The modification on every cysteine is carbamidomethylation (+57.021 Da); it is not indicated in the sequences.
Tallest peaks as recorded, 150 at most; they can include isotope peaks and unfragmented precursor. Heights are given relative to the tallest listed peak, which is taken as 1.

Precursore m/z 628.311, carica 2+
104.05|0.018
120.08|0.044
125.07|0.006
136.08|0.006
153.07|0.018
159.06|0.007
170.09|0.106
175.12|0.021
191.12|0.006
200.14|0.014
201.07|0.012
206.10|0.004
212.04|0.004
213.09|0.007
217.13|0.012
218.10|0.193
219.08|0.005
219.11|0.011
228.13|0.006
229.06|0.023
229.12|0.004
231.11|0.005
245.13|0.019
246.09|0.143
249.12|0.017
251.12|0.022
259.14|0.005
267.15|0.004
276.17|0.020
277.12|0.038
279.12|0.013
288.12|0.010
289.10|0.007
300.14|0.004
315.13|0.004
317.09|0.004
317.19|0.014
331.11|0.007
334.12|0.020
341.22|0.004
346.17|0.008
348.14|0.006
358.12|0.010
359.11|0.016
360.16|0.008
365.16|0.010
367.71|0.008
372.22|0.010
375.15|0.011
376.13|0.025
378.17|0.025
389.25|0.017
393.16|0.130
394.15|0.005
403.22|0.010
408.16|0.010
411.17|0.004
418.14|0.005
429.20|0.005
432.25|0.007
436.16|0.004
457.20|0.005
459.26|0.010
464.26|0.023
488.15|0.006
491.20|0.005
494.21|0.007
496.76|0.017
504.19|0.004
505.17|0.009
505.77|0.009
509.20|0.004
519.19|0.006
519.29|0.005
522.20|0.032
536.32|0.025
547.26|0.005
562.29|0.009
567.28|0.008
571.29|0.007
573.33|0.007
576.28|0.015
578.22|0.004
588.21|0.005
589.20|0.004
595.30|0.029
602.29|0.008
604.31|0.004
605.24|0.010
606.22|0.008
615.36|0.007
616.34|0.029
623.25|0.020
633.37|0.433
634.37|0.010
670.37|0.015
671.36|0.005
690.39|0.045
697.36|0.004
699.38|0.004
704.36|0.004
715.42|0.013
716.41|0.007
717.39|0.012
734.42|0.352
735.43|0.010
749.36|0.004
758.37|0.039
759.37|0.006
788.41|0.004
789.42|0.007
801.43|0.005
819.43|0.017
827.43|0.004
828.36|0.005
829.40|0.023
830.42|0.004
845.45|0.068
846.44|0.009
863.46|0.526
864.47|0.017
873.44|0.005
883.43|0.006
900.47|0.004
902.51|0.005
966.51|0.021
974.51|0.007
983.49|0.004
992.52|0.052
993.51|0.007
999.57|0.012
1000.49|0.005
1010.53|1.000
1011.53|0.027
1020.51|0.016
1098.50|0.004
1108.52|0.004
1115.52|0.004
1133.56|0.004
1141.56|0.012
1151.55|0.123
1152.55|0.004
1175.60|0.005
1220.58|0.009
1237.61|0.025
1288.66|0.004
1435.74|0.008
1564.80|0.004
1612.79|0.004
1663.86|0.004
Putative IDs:
1) NMFETPFLTR: 0.99
Calculated mass: 1254.6067 Da
Precursor neutral mass: 1254.607 Da
Fragment assignments:
104.05  Imm-M
120.08  Imm-F
175.12  y1
217.13  internal PF-CO
218.10  a2
229.06  b2-NH3
245.13  internal PF
246.09  b2
249.12  internal FE-CO
251.12  internal MF-CO
259.14  y2-NH3
276.17  y2
277.12  internal FE
279.12  internal MF
317.19  y5++
346.17  internal TPF
360.16  internal FET-H2O
365.16  a3
367.71  y6++
372.22  y3-NH3
375.15  b3-H2O
376.13  b3-NH3
378.17  internal FET
389.25  y3
393.16  b3
408.16  internal MFE
459.26  internal TPFL
494.21  a4
496.76  y8-H2O++
504.19  b4-H2O
505.17  b4-NH3
505.77  y8++
519.29  y4-NH3
522.20  b4
536.32  y4
562.29  y9-H2O++
571.29  y9++
605.24  b5-H2O
606.22  b5-NH3
615.36  y5-H2O
616.34  y5-NH3
623.25  b5
633.37  y5
634.37  y5 M+1
716.41  y6-H2O
717.39  y6-NH3
734.42  y6
735.43  y6 M+1
845.45  y7-H2O
846.44  y7-NH3
863.46  y7
864.47  y7 M+1
992.52  y8-H2O
1010.53  y8
1011.53  y8 M+1
1141.56  y9

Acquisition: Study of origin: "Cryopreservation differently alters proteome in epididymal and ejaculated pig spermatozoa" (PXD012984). The analysed material came from Sus scrofa domesticus. Sample details: material: spermatozoa. The protein sample was treated with trypsin for digestion. Source instrument: TripleTOF 5600.